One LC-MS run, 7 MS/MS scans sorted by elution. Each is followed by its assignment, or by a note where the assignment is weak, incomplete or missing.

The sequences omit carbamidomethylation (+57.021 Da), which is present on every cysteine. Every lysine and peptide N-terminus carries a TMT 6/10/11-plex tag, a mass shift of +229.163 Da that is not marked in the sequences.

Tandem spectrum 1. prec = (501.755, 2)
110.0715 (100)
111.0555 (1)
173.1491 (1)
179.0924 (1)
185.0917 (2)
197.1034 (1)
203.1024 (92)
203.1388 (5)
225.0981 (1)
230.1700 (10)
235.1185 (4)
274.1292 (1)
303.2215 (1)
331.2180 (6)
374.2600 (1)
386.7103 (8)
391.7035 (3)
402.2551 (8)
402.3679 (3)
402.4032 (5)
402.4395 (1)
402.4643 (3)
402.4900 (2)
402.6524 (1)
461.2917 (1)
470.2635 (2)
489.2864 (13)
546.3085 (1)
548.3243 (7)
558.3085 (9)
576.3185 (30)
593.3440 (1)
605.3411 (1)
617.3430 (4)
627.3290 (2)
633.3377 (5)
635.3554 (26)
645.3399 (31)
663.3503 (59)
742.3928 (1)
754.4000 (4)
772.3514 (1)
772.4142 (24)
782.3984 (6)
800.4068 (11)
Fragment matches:
- y2 +PS, 203.1024
- b1 +T, 331.2180
- b2 +A, 402.2551
- b3 +S, 489.2864
- b4 +S, 576.3185
- b5 +S, 663.3503
- b6 +H, 800.4068
- y2-H2O, 185.0917
- b4-H2O, 558.3085
- b5-H2O, 645.3399
- b6-H2O, 782.3984
- b6-H2O 2+, 391.7035
- a1, 303.2215
- a2, 374.2600
- a3, 461.2917
- a4, 548.3243
- a5, 635.3554
- a6, 772.4142
- internal SH-CO, 197.1034
- internal SH, 225.0981
- internal HP, 235.1185
- immonium H, 110.0715
- whole tag, 230.1700
Rank 1: TASSSHPS
Confidence: 0.99
Elemental formula: C38[13C]4H68N11[15N]O16
Calculated monoisotopic mass: 1001.4981 Da
Matched intensity: 89%
Bond coverage: 6 of 7

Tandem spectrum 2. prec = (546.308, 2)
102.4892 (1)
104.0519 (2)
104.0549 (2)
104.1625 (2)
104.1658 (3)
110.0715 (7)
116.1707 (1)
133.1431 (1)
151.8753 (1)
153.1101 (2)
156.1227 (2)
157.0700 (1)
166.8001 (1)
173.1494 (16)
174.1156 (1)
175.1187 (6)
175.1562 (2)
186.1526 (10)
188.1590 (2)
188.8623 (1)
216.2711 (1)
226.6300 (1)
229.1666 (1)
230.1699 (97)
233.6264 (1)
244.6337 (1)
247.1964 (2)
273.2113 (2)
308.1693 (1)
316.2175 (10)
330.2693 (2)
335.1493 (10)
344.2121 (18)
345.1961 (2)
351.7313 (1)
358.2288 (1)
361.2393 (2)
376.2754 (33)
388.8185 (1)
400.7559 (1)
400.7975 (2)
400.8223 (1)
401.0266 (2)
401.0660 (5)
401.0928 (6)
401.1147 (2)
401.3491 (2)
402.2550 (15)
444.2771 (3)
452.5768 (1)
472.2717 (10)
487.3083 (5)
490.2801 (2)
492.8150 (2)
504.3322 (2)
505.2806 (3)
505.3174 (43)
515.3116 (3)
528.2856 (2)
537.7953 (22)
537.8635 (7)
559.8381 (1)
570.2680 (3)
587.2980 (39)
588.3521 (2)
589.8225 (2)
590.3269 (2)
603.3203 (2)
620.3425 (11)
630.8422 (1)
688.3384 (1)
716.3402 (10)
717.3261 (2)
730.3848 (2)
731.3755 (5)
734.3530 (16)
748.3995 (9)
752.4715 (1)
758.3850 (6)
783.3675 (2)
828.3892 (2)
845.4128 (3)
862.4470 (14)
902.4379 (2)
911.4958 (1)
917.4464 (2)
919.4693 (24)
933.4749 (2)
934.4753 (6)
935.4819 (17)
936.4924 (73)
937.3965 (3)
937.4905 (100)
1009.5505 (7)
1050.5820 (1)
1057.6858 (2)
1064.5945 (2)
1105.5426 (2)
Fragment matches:
- y1 +K, 376.2754
- y2 +E, 505.3174
- y3 +N[Deamidated], 620.3425
- y5 +AG, 748.3995
- b2 +GG, 344.2121
- b4 +AG, 472.2717
- b5 +N[Deamidated], 587.2980
- b6 +E, 716.3402
- y2-H2O, 487.3083
- y3-NH3, 603.3203
- y5-H2O, 730.3848
- y5-NH3, 731.3755
- b5-NH3, 570.2680
- a2, 316.2175
- a4, 444.2771
- prec-NH3 2+, 537.7953
- whole tag, 230.1699
Rank 1: GGAGN[Deamidated]EK
Confidence: 0.90
Elemental formula: C40[13C]8H80N10[15N]2O16
Calculated monoisotopic mass: 1090.6024 Da
Matched intensity: 41%
Bond coverage: 4 of 6

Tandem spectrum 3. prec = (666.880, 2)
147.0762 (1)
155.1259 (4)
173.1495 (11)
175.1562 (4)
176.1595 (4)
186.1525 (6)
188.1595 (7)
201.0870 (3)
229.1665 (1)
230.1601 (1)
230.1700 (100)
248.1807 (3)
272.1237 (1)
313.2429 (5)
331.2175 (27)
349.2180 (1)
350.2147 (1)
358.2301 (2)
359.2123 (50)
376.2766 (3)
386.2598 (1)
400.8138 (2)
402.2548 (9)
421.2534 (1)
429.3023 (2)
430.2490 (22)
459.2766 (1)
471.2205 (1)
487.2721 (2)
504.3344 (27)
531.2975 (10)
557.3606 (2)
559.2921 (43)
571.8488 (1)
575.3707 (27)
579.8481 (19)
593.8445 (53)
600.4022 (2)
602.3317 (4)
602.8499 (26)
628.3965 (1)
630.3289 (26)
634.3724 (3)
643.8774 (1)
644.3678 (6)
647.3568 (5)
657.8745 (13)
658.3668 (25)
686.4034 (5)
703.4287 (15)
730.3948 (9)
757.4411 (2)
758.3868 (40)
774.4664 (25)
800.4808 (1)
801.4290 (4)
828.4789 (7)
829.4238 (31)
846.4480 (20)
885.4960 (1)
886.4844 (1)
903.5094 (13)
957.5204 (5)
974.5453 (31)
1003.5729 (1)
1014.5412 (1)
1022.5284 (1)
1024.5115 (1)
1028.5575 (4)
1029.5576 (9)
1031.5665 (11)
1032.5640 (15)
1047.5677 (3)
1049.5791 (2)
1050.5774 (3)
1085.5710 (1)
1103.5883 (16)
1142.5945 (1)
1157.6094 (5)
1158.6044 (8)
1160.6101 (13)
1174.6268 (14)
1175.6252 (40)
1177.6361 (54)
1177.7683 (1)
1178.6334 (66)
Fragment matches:
- y1 +Q, 147.0762
- y2 +K, 504.3344
- y3 +A, 575.3707
- y4 +Q, 703.4287
- y5 +A, 774.4664
- y6 +E, 903.5094
- y7 +A, 974.5453
- b1 +E, 359.2123
- b2 +A, 430.2490
- b3 +E, 559.2921
- b4 +A, 630.3289
- b5 +Q, 758.3868
- b6 +A, 829.4238
- b7 2+ +K, 593.8445
- y3-H2O, 557.3606
- y4-NH3, 686.4034
- y5-NH3, 757.4411
- y6-H2O, 885.4960
- y6-NH3, 886.4844
- y7-NH3, 957.5204
- a1, 331.2175
- a2, 402.2548
- a3, 531.2975
- a4, 602.3317
- a5, 730.3948
- a6, 801.4290
- prec-H2O 2+, 657.8745
- prec-NH3 2+, 658.3668
- internal AE, 201.0870
- internal AEA, 272.1237
- internal AK, 429.3023
- internal AQAK, 628.3965
- whole tag, 230.1700
Rank 1: EAEAQAKQ
Confidence: 0.99
Elemental formula: C51[13C]8H99N13[15N]2O19
Calculated monoisotopic mass: 1331.7451 Da
Matched intensity: 60%
Bond coverage: 7 of 7

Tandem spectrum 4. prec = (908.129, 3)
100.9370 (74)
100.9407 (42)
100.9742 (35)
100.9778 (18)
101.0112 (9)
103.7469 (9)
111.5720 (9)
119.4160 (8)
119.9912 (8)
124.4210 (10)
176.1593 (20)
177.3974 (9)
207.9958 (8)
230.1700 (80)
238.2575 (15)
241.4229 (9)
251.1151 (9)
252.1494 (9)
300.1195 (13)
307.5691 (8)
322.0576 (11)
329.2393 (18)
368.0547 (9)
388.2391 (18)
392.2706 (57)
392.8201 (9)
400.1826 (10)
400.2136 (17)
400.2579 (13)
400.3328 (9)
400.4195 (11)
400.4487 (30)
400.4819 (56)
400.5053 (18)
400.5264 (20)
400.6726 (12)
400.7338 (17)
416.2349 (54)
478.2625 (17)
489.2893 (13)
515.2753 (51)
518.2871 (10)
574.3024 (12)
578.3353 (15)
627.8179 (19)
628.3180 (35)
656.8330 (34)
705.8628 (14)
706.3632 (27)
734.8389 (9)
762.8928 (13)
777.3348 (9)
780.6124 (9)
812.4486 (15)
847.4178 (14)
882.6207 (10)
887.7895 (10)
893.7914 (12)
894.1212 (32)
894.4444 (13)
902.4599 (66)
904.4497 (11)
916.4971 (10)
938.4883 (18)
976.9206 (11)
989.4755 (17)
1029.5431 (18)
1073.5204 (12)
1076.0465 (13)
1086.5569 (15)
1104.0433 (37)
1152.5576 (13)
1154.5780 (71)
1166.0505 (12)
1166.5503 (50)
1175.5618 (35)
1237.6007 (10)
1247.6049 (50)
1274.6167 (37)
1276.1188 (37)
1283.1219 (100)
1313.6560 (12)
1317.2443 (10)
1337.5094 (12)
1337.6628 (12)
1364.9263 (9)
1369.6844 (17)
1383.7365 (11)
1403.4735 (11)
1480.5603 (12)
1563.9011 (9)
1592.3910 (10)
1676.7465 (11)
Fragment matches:
- y7, 916.4971
- y8 +P[Oxidation], 1029.5431
- y8 2+, 515.2753
- y9 +G, 1086.5569
- y11 2+ +P[Oxidation]P[Oxidation], 656.8330
- y12 +G, 1369.6844
- b2 +GE, 416.2349
- b4 +TG, 574.3024
- b8 2+, 478.2625
- b11 2+ +P[Oxidation]GE, 627.8179
- b13 2+ +VG, 705.8628
- b16 2+ +P[Oxidation]P[Oxidation]G, 847.4178
- b8-NH3, 938.4883
- b11-NH3, 1237.6007
- a2, 388.2391
- a3, 489.2893
- prec-NH3 3+, 902.4599
- internal P[Oxidation]GE, 300.1195
- whole tag, 230.1700
Rank 1: GETGPAGRP[Oxidation]GEVGP[Oxidation]P[Oxidation]GP[Oxidation]P[Oxidation]GP[Oxidation]AGEK
Confidence: 0.40

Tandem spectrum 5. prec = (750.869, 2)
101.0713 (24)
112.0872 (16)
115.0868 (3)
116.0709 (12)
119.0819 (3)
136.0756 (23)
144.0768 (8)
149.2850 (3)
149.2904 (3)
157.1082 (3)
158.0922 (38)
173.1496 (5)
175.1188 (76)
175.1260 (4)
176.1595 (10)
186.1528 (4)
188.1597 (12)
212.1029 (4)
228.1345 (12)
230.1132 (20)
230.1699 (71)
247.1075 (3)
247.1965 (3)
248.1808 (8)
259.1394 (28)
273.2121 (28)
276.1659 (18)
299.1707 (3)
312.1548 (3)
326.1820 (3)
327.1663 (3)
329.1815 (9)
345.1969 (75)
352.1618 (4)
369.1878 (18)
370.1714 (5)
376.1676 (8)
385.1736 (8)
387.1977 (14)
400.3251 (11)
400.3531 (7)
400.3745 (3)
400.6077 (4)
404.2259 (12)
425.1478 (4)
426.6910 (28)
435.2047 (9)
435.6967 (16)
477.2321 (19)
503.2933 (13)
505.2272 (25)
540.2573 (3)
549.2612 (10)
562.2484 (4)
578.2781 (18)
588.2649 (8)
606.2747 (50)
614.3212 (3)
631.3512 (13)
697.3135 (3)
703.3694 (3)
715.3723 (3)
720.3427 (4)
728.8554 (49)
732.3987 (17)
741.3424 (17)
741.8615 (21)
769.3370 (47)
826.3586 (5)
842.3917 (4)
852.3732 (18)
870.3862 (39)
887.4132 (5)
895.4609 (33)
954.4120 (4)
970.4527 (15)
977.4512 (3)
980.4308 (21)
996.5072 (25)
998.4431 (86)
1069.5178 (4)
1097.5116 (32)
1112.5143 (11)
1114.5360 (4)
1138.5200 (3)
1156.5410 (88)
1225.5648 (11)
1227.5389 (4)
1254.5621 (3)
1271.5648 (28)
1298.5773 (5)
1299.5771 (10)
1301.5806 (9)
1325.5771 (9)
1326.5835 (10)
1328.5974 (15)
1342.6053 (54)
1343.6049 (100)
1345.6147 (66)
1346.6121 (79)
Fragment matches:
- y1 +R, 175.1188
- y2 +T, 276.1659
- y3 +Q, 404.2259
- y4 +V, 503.2933
- y5 +Q, 631.3512
- y6 +T, 732.3987
- y7 +Y, 895.4609
- y8 +T, 996.5072
- y9 +C, 1156.5410
- b1 +N[Deamidated], 345.1969
- b2 +C, 505.2272
- b3 +T, 606.2747
- b4 +Y, 769.3370
- b5 +T, 870.3862
- b6 +Q, 998.4431
- b7 +V, 1097.5116
- b8 +Q, 1225.5648
- y1-H2O, 157.1082
- y1-NH3, 158.0922
- y2-NH3, 259.1394
- y3-NH3, 387.1977
- y5-NH3, 614.3212
- y6-NH3, 715.3723
- y9-H2O, 1138.5200
- b3-H2O, 588.2649
- b5-H2O, 852.3732
- b6-H2O, 980.4308
- a2, 477.2321
- a3, 578.2781
- a4, 741.3424
- a5, 842.3917
- a6, 970.4527
- a7, 1069.5178
- prec-H2O 2+, 741.8615
- internal TQ-H2O, 212.1029
- internal QV, 228.1345
- internal TQ, 230.1132
- internal TQV, 329.1815
- internal CTY, 425.1478
- immonium Q, 101.0713
- immonium R-NH3, 112.0872
- immonium Y, 136.0756
- whole tag, 230.1699
Rank 1: N[Deamidated]CTYTQVQTR
Confidence: 0.99
Elemental formula: C59[13C]4H102N17[15N]O22S
Calculated monoisotopic mass: 1499.7241 Da
Matched intensity: 59%
Bond coverage: 9 of 9

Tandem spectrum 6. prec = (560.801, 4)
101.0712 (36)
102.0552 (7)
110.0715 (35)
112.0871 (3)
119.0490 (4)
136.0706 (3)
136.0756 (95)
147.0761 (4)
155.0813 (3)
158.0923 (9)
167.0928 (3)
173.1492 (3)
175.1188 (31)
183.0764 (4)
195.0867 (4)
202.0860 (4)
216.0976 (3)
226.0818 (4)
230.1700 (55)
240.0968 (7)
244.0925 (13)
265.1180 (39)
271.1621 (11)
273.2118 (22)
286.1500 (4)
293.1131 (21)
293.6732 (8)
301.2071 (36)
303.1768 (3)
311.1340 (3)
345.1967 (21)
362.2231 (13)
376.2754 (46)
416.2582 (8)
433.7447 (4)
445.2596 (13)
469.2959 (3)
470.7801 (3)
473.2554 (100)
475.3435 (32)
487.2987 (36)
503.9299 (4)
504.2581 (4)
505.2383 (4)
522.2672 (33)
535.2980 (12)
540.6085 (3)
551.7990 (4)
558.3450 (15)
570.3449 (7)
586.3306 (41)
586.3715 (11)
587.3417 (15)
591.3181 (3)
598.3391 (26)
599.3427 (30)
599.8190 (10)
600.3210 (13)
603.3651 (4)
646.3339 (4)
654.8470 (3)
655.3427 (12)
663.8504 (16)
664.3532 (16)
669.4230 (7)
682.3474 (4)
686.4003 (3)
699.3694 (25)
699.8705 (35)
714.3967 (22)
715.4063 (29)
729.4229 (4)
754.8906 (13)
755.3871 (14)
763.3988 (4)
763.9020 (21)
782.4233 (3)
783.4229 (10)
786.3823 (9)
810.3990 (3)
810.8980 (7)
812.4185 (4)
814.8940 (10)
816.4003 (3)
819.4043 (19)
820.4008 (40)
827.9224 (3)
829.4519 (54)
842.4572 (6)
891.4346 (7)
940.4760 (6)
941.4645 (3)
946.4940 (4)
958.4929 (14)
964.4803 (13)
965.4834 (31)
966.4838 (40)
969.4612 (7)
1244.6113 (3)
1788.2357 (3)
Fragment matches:
- y1 +K, 376.2754
- y2 +V, 475.3435
- y4 +GH, 669.4230
- y6 2+ +RD, 470.7801
- y7 2+ +E, 535.2980
- y8 2+ +E, 599.8190
- y9 2+ +Q, 663.8504
- y10 2+ +A, 699.3694
- y11 2+ +Q, 763.3988
- b1 +D, 345.1967
- b2 +Q, 473.2554
- b4 +LQ, 714.3967
- b5 +Q, 842.4572
- y9-H2O 2+, 654.8470
- y9-NH3 2+, 655.3427
- y11-NH3 2+, 754.8906
- a2, 445.2596
- a3, 558.3450
- a4, 686.4003
- immonium Q, 101.0712
- immonium E, 102.0552
- immonium H, 110.0715
- immonium R-NH3, 112.0871
- whole tag, 230.1700
- y8 2+ iso1, 600.3210
- y9 2+ iso1, 664.3532
- y10 2+ iso1, 699.8705
- b4 iso1, 715.4063
- y11-NH3 2+ iso1, 755.3871
- y11 2+ iso1, 763.9020
Rank 1: DQLQQAQEERDGHVK with an M+1 precursor
Confidence: 0.99
Elemental formula: C88[13C]8H157N27[15N]2O32
Calculated monoisotopic mass: 2238.1759 Da
Matched intensity: 41%
Bond coverage: 11 of 14

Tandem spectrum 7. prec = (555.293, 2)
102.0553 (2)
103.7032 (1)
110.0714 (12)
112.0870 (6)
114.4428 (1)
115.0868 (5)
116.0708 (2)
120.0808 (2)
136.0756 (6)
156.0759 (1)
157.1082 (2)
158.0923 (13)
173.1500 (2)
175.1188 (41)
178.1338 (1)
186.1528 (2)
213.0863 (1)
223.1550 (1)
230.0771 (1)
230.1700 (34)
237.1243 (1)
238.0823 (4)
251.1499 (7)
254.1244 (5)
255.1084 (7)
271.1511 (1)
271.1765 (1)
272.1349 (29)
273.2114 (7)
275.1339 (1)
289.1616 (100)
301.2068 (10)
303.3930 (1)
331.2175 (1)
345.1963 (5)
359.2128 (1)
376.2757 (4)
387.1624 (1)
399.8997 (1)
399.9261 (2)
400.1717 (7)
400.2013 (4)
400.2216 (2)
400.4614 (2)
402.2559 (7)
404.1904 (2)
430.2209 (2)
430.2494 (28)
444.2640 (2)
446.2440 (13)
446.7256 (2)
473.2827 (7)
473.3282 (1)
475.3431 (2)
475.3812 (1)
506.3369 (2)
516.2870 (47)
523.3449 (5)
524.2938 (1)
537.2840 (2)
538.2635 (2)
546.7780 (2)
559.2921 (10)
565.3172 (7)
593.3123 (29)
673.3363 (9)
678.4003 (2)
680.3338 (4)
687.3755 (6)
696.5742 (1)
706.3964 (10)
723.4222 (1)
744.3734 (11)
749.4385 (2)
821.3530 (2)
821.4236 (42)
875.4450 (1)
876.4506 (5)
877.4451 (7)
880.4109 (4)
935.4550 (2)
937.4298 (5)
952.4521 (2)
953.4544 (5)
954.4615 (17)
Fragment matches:
- y1 +R, 175.1188
- y2 +N, 289.1616
- y3 +N[Deamidated], 404.1904
- y5 +YL, 680.3338
- b1 +A, 301.2068
- b2 +E, 430.2494
- b3 +Y, 593.3123
- b4 +L, 706.3964
- b5 +N[Deamidated], 821.4236
- y1-H2O, 157.1082
- y1-NH3, 158.0923
- y2-H2O, 271.1511
- y2-NH3, 272.1349
- y3-NH3, 387.1624
- a1, 273.2114
- a2, 402.2559
- a3, 565.3172
- a4, 678.4003
- prec-NH3 2+, 546.7780
- internal N[Deamidated]N, 230.0771
- immonium E, 102.0553
- immonium R-NH3, 112.0870
- immonium Y, 136.0756
- whole tag, 230.1700
Rank 1: AEYLN[Deamidated]NR
Confidence: 0.99
Elemental formula: C45[13C]4H77N12[15N]O16
Calculated monoisotopic mass: 1108.5716 Da
Matched intensity: 59%
Bond coverage: 6 of 6

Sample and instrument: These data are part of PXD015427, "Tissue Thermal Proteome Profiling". Taxon: Rattus norvegicus. Heated tissue or blood lysates processed with modified SP3, trypsin digestion, TMT10 labelling; shotgun LC-MS/MS on Q Exactive and Orbitrap Fusion Lumos. Proteolysis: trypsin. Fragmentation type: HCD.